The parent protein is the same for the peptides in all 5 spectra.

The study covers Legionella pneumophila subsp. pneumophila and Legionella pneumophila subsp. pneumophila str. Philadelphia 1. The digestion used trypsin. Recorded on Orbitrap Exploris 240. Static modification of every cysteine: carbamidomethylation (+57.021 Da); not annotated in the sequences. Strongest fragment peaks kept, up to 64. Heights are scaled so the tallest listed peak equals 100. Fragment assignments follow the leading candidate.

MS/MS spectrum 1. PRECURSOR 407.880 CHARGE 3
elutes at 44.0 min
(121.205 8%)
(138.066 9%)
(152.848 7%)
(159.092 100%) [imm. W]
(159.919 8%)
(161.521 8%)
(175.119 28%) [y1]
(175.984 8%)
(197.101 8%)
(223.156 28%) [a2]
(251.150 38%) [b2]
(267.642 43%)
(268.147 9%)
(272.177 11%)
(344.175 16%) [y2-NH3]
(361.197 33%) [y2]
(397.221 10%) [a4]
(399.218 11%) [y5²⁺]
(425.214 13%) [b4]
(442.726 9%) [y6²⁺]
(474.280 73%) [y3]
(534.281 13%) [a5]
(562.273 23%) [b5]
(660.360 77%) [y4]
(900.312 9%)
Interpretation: HLSSHWIWR
Estimated confidence: confident, 99%

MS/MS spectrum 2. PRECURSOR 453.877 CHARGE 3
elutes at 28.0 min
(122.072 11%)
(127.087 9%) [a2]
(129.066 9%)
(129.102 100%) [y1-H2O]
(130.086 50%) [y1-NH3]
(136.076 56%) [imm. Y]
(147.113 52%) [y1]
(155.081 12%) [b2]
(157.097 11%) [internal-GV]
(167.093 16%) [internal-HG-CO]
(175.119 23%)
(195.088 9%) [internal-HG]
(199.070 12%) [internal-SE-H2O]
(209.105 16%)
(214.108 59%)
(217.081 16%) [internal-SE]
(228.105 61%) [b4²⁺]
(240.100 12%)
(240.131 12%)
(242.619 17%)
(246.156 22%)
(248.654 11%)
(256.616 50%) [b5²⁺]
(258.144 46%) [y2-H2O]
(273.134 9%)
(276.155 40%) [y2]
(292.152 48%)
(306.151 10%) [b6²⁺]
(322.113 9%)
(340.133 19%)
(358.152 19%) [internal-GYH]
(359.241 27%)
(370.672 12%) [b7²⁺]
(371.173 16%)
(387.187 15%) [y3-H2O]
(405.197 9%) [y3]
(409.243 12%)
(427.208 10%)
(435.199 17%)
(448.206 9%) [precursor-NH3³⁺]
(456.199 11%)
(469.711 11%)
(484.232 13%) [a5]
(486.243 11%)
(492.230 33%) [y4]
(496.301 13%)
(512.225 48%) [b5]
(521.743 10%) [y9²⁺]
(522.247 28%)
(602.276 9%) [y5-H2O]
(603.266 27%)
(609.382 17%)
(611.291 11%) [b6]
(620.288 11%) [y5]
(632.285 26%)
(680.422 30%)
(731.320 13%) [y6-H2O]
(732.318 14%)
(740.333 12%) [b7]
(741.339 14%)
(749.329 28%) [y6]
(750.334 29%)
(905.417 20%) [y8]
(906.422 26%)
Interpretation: PGYHGVEQSEEK
Estimated confidence: confident, 99%

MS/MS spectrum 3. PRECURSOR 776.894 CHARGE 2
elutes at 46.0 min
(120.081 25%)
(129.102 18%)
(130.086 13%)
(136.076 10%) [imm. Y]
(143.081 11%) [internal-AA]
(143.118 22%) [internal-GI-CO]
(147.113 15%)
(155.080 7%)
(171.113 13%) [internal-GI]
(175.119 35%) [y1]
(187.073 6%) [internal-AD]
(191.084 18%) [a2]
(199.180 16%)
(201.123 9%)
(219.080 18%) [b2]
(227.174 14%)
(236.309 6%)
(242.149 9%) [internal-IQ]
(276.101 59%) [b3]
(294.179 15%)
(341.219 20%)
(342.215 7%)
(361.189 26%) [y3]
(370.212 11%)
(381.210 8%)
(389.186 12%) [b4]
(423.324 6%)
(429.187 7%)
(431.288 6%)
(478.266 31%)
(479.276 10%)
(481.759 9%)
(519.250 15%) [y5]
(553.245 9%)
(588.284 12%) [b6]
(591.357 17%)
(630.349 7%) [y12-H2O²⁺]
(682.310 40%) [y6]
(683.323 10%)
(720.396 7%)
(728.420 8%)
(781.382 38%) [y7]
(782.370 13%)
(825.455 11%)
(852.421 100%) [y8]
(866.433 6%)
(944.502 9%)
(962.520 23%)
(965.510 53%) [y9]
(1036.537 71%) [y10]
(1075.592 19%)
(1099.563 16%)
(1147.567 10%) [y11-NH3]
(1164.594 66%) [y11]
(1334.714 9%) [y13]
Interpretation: SMGIQAIAVYSAADR
Estimated confidence: confident, 99%

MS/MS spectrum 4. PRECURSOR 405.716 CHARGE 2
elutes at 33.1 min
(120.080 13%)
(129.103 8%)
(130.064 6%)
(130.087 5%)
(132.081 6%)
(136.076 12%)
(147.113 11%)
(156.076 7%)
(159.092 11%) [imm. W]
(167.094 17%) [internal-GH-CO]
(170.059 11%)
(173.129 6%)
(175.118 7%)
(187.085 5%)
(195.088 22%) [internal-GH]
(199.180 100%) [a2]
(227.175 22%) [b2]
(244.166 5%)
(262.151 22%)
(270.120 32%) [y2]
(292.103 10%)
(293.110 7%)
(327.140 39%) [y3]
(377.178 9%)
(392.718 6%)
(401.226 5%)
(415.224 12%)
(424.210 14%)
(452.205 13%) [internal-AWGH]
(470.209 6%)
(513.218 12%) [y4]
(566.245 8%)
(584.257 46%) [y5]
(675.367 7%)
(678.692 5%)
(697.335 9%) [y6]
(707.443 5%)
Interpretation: LIAWGHN
Estimated confidence: confident, 99%

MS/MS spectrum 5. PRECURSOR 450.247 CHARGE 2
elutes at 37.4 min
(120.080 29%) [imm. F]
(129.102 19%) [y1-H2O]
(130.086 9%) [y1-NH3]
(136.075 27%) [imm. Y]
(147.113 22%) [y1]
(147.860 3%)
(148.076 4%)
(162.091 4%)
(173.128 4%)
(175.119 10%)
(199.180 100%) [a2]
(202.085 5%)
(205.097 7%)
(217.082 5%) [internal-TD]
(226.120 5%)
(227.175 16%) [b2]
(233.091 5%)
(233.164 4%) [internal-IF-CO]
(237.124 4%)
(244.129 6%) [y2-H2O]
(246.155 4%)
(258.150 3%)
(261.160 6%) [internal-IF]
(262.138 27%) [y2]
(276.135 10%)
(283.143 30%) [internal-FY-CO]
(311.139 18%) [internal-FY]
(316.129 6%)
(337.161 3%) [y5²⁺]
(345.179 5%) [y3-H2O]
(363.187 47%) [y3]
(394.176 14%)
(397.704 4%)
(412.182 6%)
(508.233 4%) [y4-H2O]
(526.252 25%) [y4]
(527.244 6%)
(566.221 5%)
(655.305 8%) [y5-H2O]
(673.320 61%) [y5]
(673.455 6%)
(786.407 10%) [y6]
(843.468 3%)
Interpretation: LIFYTDK
Estimated confidence: confident, 99%

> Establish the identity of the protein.
Biotin carboxylase (lpg1829, Q5ZUG9, Legionella pneumophila).

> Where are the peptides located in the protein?
SMGIQAIAVYSAADR (46-60), PGYHGVEQSEEK (155-166), LIAWGHN (412-418), HLSSHWIWR (509-517), LIFYTDK (577-583).

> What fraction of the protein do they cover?
7% of the protein: 50 of 677 residues.